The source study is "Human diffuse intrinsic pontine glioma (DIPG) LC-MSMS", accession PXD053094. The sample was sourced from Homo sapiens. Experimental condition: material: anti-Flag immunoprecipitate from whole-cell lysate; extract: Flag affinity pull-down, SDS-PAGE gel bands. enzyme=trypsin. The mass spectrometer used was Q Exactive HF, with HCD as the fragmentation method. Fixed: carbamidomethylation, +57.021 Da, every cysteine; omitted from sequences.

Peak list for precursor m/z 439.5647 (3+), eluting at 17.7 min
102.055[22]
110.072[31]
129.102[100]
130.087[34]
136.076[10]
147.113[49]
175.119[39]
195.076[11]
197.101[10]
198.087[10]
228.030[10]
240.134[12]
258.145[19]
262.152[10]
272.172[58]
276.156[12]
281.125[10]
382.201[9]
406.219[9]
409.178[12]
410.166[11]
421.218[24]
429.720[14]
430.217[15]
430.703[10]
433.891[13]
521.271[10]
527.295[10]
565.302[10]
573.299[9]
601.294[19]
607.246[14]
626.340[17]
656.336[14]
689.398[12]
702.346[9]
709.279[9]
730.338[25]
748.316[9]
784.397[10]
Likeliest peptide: LREQEQKEEK
Confidence: 0.99
PTMs: none | Formula: C54H93N17O21 | Error: -0.7 ppm | Share of listed intensity explained: 40% | Cleavages seen: 5 of 9 | From protein: A-kinase anchor protein 17A (AKAP17A, Q02040) | Location: 388-397 | Organism: Homo sapiens | Measured neutral mass: 1315.672 Da | Residues the ladder does not order: L1-Q4, K7-E8
Assigned peaks: 147.11 [y1]; 276.16 [y2]; 527.30 [b4]; 656.34 [b5]; 784.40 [b6]; 521.27 [b8²⁺]; 129.10 [y1-H2O]; 130.09 [y1-NH3]; 258.15 [y2-H2O]; 433.89 [p-NH3³⁺]; 102.06 [Imm-E]